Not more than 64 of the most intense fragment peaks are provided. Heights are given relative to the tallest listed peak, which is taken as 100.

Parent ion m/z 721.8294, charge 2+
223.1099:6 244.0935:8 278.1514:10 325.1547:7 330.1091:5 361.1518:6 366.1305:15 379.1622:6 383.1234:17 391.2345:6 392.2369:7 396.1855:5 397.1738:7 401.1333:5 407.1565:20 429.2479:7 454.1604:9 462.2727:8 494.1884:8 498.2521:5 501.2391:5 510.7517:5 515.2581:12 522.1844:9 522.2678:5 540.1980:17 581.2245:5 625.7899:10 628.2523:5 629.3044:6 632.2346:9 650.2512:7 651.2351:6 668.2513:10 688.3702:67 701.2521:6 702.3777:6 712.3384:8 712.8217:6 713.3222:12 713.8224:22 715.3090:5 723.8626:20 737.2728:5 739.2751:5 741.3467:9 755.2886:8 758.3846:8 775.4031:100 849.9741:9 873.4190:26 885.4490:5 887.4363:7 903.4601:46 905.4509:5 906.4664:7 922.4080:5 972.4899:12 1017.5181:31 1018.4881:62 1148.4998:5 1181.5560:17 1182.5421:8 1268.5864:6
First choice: SSSYDQSPEAIMK
Probability: 0.99
PTMs: none
Elemental formula: C60H95N15O24S
Error: +3.3 ppm
Intensity explained: 59%
Cleavages seen: 9 of 12
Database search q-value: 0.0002
Order not shown by the fragments: P8-E9, M12-K13
Peak identities: 244.09 b3-H2O | 278.15 y2 | 366.13 internal-SYD | 391.23 y3 | 407.16 b4-H2O | 462.27 y4 | 494.19 internal-SYDQ | 501.24 y9-NH3++ | 522.18 b5-H2O | 540.20 b5 | 625.79 y11-H2O++ | 650.25 b6-H2O | 651.24 b6-NH3 | 668.25 b6 | 688.37 y6 | 712.82 parent-H2O++ | 713.32 parent-NH3++ | 737.27 b7-H2O | 755.29 b7 | 758.38 y7-NH3 | 775.40 y7 | 885.45 y8-H2O | 903.46 y8 | 1018.49 y9 | 1181.56 y10 | 1268.59 y11

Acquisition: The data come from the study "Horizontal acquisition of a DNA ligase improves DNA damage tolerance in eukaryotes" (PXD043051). Material from Adineta vaga was analysed. Sample conditions: material: whole animal soluble protein extract. Protease: trypsin. The instrument in this experiment was timsTOF Pro.